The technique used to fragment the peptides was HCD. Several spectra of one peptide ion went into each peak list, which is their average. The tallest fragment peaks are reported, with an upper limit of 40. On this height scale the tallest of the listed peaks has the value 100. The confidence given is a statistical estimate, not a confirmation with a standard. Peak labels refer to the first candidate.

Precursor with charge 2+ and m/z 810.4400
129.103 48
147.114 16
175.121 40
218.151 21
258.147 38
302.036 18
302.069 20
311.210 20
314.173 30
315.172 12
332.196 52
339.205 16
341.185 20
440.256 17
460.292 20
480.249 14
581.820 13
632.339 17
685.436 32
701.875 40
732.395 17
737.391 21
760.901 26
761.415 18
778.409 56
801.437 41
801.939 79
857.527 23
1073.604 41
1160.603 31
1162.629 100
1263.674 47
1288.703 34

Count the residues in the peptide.
16 residues in total.

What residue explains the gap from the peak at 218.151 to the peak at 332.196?
Measured gap 114.045 versus residue mass 114.043: a match to asparagine (N).

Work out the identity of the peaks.
- 147.114: y1
- 218.151: y2
- 332.196: y3
- 460.292: y4
- 1162.629: y11
- 581.820: y11 2+
- 1263.674: y12
- 632.339: y12 2+
- 732.395: y14 2+
- 258.147: b3
- 1160.603: b12
- 1288.703: b13
- 701.875: b14 2+
- 737.391: b15 2+
- 315.172: y3-NH3
- 339.205: b4-H2O
- 440.256: b5-H2O
- 129.103: a2
- 801.437: precursor-H2O 2+
- 801.939: precursor-NH3 2+

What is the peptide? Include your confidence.
VGTVTPNVAEAVKNAK + a sodium ion in place of a proton (+21.982 Da) (site open)
Assignment confidence: confident

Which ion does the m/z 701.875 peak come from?
Peak m/z 701.875 -> b14 2+: the first 14 residues (VGTVTPNVAEAVKN), charge 2+.